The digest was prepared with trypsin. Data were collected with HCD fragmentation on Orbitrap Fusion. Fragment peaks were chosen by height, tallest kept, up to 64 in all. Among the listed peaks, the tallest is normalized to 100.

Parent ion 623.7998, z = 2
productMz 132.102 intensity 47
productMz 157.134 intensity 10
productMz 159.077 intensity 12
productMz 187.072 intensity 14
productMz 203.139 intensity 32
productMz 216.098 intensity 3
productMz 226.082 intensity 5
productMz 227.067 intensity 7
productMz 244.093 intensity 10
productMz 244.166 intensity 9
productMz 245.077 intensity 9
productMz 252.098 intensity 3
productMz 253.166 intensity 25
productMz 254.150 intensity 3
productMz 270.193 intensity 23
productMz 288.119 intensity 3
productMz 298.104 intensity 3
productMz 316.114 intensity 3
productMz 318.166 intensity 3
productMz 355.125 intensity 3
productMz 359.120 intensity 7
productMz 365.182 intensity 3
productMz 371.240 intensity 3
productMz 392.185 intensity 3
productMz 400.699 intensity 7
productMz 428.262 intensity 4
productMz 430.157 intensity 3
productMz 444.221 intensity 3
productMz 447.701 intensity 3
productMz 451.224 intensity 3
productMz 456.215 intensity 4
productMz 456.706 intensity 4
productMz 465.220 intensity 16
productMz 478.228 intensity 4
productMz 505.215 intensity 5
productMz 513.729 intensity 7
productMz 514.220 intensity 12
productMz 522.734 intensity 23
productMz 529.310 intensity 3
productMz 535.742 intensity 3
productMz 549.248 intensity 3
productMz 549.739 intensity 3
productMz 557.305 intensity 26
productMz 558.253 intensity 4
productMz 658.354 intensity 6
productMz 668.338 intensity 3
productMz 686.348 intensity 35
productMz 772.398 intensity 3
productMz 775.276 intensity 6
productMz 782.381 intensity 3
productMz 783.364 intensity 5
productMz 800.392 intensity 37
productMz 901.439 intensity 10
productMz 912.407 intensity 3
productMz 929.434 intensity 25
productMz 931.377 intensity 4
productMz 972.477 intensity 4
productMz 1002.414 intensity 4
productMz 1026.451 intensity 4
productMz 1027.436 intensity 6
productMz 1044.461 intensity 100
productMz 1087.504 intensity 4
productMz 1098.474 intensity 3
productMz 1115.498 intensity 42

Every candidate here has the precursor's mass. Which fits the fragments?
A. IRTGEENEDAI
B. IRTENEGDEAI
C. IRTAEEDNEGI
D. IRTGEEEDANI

Option A. b and y ions with a match: 16 for A, 10 for B, 8 for C and 8 for D.

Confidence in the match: confident, 99%
Annotation: {"y1+": 132.102, "int. TG": 159.077, "int. GE": 187.072, "y2+": 203.139, "int. EN-CO": 216.098, "int. EN-H2O": 226.082, "int. ED-H2O": 227.067, "int. EN": 244.093, "int. ED": 245.077, "b2-NH3+": 253.166, "b2+": 270.193, "int. TGE": 288.119, "int. GEE-H2O": 298.104, "int. GEE": 316.114, "y3+": 318.166, "int. NED": 359.120, "b3+": 371.240, "b7-NH3++": 392.185, "b7++": 400.699, "b4+": 428.262, "int. GEEN": 430.157, "int. RTGE": 444.221, "b8-H2O++": 456.215, "b8-NH3++": 456.706, "b8++": 465.220, "b9-H2O++": 513.729, "b9-NH3++": 514.220, "b9++": 522.734, "a5+": 529.310, "b10-H2O++": 549.248, "b10-NH3++": 549.739, "b5+": 557.305, "b10++": 558.253, "a6+": 658.354, "b6-H2O+": 668.338, "b6+": 686.348, "a7+": 772.398, "b7-H2O+": 782.381, "b7-NH3+": 783.364, "b7+": 800.392, "a8+": 901.439, "b8-NH3+": 912.407, "b8+": 929.434, "b9-H2O+": 1026.451, "b9-NH3+": 1027.436, "b9+": 1044.461, "a10+": 1087.504, "b10-NH3+": 1098.474, "b10+": 1115.498}